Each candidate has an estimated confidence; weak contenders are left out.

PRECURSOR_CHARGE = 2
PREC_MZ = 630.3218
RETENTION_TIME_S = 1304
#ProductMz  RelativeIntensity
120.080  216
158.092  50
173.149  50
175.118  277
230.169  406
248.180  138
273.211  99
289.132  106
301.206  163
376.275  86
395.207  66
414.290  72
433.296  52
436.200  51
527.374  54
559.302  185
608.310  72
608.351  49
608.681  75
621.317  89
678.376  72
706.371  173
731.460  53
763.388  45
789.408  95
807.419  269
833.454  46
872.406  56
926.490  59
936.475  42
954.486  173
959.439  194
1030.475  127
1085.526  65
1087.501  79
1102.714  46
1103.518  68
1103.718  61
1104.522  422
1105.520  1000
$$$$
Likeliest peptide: (tmt)-ASGNFTFMR, probability 99%
Modified residues: a TMT 6/10/11-plex tag on the N-terminus
Formula: C53[13C]4H87N14[15N]O15S
Monoisotopic mass: 1258.6331 Da
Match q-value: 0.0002
Residues the ladder does not order: G3-N4
Fragment ions: 120.080: F immonium; 158.092: y1-NH3; 175.118: y1; 230.169: cleaved tag; 273.211: a1; 289.132: y2-NH3; 301.206: b1; 436.200: y3-NH3; 559.302: b4; 621.317: prec-H2O²⁺; 678.376: a5; 706.371: b5; 789.408: b6-H2O; 807.419: b6; 872.406: y7; 926.490: a7; 936.475: b7-H2O; 954.486: b7; 959.439: y8; 1085.526: b8

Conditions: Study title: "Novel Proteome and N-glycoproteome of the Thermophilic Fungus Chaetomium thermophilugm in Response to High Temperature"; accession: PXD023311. Organism(s): Thermochaetoides thermophila. Sample details: strain: CGMCC 3.17990; material: mycelium; medium: CCM medium; time: 3 days growth; temperature: 30, 50 and 55 °C mixed in one TMT set; fraction: 10. Digestion enzyme: trypsin. Mass spectrometer Q Exactive Plus, fragmentation HCD.